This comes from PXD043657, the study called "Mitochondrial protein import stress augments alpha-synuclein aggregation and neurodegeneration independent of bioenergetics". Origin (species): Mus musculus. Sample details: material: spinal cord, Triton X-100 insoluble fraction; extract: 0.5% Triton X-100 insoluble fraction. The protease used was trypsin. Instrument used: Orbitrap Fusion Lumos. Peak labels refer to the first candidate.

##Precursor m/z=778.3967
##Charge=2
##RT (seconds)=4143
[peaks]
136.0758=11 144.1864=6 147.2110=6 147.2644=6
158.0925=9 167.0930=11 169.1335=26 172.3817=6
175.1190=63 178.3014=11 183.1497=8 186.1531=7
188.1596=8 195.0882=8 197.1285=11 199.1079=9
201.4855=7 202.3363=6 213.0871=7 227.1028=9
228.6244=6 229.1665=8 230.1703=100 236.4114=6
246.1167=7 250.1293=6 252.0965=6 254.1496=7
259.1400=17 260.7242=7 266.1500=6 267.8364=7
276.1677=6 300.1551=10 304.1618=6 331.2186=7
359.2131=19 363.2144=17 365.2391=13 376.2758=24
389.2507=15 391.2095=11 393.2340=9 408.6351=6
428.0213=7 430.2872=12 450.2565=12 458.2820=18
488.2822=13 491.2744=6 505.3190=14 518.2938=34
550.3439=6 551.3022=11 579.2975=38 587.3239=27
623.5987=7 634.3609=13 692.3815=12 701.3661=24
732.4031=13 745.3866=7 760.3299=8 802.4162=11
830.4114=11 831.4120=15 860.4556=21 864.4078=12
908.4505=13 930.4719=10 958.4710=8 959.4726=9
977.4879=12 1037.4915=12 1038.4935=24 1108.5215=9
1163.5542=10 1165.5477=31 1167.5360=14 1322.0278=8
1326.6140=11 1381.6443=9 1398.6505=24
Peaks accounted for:
230.1703  cleaved tag
175.1190  y1
579.2975  b3
518.2938  y4
1038.4935  b8
259.1400  y2-NH3
389.2507  y3
1167.5360  b9
365.2391  a1
692.3815  b4
977.4879  y9
450.2565  b2
864.4078  y8
136.0758  immonium Y
551.3022  a3
1163.5542  y11
300.1551  int GEI
393.2340  b1
158.0925  y1-NH3
959.4726  y9-H2O
276.1677  y2
Proposed sequence: [+229.1629]-YGEIGSSDEITR (99%)
Calculated mass: 1554.7729 Da | Precursor mass error: +3.8 ppm | Cleavages seen: 8 of 11 | Source protein: Protein DOP1B (Dop1b, Q3UHQ6) | Position in protein: 2211-2222 | Organism: Mus musculus
Likely interfering peptide: [+229.1629]-EVENEQTPVSEPEEEK[+229.1629]/3 at m/z 777.73, with y1 376.2758, b2 458.2820, y2 505.3190, b3 587.3239, y3 634.3609, b4 701.3661, b5 830.4114, y5 860.4556, b6 958.4710